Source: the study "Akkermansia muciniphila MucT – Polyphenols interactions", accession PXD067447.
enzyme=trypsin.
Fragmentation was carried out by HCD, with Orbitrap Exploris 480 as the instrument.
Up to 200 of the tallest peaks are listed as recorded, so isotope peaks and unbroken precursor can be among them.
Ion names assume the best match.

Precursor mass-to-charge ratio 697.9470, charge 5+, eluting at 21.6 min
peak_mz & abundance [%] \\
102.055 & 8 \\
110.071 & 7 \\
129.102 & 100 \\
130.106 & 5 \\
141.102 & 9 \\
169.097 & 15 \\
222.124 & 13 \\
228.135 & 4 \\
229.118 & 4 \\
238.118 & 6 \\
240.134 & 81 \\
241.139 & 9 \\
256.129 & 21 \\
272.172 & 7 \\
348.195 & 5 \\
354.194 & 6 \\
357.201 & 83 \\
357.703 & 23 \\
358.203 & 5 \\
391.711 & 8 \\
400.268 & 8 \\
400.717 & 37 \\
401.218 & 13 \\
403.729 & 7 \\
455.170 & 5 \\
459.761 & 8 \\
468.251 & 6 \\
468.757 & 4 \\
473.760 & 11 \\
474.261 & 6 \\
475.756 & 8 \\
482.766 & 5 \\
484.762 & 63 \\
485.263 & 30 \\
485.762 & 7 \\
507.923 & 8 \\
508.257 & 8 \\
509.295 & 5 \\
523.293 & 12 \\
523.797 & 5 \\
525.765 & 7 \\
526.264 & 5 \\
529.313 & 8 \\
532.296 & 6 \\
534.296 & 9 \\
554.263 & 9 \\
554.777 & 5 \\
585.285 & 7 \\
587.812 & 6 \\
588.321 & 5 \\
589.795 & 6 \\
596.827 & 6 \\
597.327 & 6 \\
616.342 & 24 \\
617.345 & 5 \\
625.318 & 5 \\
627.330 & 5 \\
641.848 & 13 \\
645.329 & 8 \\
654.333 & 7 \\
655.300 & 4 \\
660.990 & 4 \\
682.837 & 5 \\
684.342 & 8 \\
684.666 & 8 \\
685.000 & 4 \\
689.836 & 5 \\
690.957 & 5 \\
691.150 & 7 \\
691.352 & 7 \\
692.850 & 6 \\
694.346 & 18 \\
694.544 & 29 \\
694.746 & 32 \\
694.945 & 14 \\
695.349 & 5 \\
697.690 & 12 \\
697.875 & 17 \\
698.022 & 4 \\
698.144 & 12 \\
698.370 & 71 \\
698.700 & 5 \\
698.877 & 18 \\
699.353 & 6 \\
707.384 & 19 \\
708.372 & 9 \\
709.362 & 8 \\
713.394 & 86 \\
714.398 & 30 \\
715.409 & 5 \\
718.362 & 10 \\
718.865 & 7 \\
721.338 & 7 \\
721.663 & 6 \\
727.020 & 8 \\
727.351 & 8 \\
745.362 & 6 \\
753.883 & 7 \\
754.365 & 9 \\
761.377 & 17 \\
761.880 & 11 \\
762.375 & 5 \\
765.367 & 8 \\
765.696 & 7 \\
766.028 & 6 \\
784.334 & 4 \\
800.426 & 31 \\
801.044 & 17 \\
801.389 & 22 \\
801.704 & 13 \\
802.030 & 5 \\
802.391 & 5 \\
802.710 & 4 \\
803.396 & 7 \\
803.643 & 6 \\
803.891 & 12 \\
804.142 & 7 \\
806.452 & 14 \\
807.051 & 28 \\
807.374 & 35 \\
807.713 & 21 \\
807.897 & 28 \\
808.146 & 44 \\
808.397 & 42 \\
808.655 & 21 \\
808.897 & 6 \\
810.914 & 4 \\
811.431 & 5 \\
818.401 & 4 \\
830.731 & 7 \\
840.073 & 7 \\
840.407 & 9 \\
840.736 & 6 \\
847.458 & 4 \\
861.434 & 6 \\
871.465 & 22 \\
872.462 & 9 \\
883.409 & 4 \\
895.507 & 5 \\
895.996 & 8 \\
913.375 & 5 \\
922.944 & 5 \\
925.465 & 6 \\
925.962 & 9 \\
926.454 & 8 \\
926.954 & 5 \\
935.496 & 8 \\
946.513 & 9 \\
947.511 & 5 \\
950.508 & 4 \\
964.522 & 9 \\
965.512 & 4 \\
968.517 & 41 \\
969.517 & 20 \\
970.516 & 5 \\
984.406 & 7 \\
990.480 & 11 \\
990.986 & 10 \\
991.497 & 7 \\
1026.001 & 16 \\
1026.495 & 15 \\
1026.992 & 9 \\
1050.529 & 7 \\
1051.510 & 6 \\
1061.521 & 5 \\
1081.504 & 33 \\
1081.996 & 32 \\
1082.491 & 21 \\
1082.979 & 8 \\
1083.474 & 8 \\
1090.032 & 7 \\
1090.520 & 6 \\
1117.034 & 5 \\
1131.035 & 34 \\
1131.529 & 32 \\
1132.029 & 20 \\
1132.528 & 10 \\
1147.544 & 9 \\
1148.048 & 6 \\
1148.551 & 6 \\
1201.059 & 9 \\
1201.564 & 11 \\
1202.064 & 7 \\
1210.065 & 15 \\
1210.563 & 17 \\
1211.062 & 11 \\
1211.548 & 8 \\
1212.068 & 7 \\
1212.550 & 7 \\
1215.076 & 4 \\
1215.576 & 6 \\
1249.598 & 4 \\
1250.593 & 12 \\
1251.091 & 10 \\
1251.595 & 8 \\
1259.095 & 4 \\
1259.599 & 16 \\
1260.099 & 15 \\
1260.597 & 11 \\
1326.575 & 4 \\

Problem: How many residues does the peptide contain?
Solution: Its length is 33 residues.

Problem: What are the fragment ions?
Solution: a1 (102.055) | imm(H) (110.071) | b3-H2O(2+) (169.097) | internal AGV (228.135) | internal VE (229.118) | internal PAS-H2O (238.118) | b2-H2O (240.134) | b2-H2O 13C (241.139) | internal PAS (256.129) | y2 (272.172) | y6-H2O(2+) (348.195) | y6(2+) (357.201) | y6(2+) 13C (357.703) | y6(2+) 13C2 (358.203) | y7-H2O(2+) (391.711) | y3 (400.268) | y7(2+) (400.717) | y7(2+) 13C (401.218) | internal HMAD (455.170) | b9-H2O(2+) (473.760) | b9-H2O(2+) 13C (474.261) | y9-H2O(2+) (475.756) | b9(2+) (482.766) | y9(2+) (484.762) | y9(2+) 13C (485.263) | y9(2+) 13C2 (485.762) | y14(3+) (507.923) | y14(3+) 13C (508.257) | b10-H2O(2+) (523.293) | b10-H2O(2+) 13C (523.797) | y4 (529.313) | b10(2+) (532.296) | y10(2+) (534.296) | b11-H2O(2+) (587.812) | b11(2+) (596.827) | b11(2+) 13C (597.327) | y5 (616.342) | y5 13C (617.345) | y12(2+) (627.330) | b12-H2O(2+) (645.329) | b12(2+) (654.333) | b13(2+) (682.837) | y19(3+) (684.342) | y13(2+) (692.850) | prec-H2O(5+) (694.346) | prec-NH3(5+) (694.544) | prec-NH3(5+) 13C (694.746) | prec-NH3(5+) 13C2 (694.945) | b14-H2O(2+) (709.362) | y6 (713.394) | y6 13C (714.398) | b14(2+) (718.362) | b14(2+) 13C (718.865) | y21(3+) (727.020) | y21(3+) 13C (727.351) | b15-NH3(2+) (745.362) | b15(2+) (753.883) | y14(2+) (761.377) | y14(2+) 13C (761.880) | y14(2+) 13C2 (762.375) | y22(3+) (765.367) | y22(3+) 13C (765.696) | y22(3+) 13C2 (766.028) | y7 (800.426) | b23(3+) (807.051) | y15(2+) (810.914) | b16(2+) (818.401) | b24(3+) (840.073) | b24(3+) 13C (840.407) | b24(3+) 13C2 (840.736) | y16(2+) (861.434) | y8 (871.465) | y8 13C (872.462) | y17(2+) (925.962) | b9-H2O (946.513) | b9-H2O 13C (947.511) | y9-H2O (950.508) | b9 (964.522) | y9 (968.517) | y9 13C (969.517) | y9 13C2 (970.516) | y18(2+) (990.480) | y18(2+) 13C (990.986) | y19(2+) (1026.001) | y19(2+) 13C (1026.495) | y19(2+) 13C2 (1026.992) | b20(2+) (1051.510) | y20(2+) (1061.521) | y21-NH3(2+) (1081.504) | y21(2+) (1090.032) | b21(2+) (1117.034) | y22(2+) (1147.544) | y22(2+) 13C (1148.048) | y22(2+) 13C2 (1148.551) | b23-H2O(2+) (1201.059) | b23-H2O(2+) 13C (1201.564) | b23-H2O(2+) 13C2 (1202.064) | b23(2+) (1210.065) | b23(2+) 13C (1210.563) | b23(2+) 13C2 (1211.062) | b24-H2O(2+) (1250.593) | b24-H2O(2+) 13C (1251.091) | b24-H2O(2+) 13C2 (1251.595) | b24(2+) (1259.599) | b24(2+) 13C (1260.099) | b24(2+) 13C2 (1260.597)

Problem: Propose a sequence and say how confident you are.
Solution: EKPERPAGVVEDGAAEETVHMADVPASPSEKPR (near certain)

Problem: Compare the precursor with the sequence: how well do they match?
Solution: Against the calculated m/z of 697.9451, the error is +2.7 ppm.

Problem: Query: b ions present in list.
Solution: b9, b10, b11, b12, b13, b14, b15, b16, b20, b21, b23 and b24.